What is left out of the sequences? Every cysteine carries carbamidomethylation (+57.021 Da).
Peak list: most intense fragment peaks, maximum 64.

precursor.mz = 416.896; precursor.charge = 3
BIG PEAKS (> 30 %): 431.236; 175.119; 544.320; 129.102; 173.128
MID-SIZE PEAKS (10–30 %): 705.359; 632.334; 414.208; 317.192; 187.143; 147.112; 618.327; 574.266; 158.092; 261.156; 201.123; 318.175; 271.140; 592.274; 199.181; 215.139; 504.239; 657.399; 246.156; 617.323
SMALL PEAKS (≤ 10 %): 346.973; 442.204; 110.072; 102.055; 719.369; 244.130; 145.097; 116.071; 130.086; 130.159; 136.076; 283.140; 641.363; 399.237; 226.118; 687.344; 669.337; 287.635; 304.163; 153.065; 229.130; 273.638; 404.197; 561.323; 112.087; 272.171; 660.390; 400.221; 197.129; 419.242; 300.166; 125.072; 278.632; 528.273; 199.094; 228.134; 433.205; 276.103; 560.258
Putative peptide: KM(+15.99)QSTLINAAR (prob. 99%)
Mods: oxidation on M2; Formula: C51H93N17O17S; Theoretical neutral mass: 1247.6656 Da; Matched intensity: 51%; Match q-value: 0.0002; Protein match: DNA mismatch repair protein Msh2 (Msh2, P43247); Location: 491-501; Protein's organism: Mus musculus; Precursor neutral mass: 1247.666 Da
Annotation: 175.119: y1; 246.156: y2; 317.192: y3; 431.236: y4; 544.320: y5; 657.399: y6; 404.197: b3; 592.274: b5; 705.359: b6; 158.092: y1-NH3; 229.130: y2-NH3; 300.166: y3-NH3; 414.208: y4-NH3; 528.273: b5-CH4SO; 574.266: b5-H2O; 287.635: b5-H2O²⁺; 641.363: b6-CH4SO; 687.344: b6-H2O; 187.143: internal TL-CO; 197.129: internal TL-H2O; 215.139: internal TL; 228.134: internal IN; 276.103: internal M(+15.99)Q; 112.087: imm. R-NH3

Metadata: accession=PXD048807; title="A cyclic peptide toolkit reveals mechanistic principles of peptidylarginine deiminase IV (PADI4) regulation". The biological material was derived from Mus musculus. Proteolysis was carried out with trypsin. Spectra from Q Exactive, fragmentation method HCD.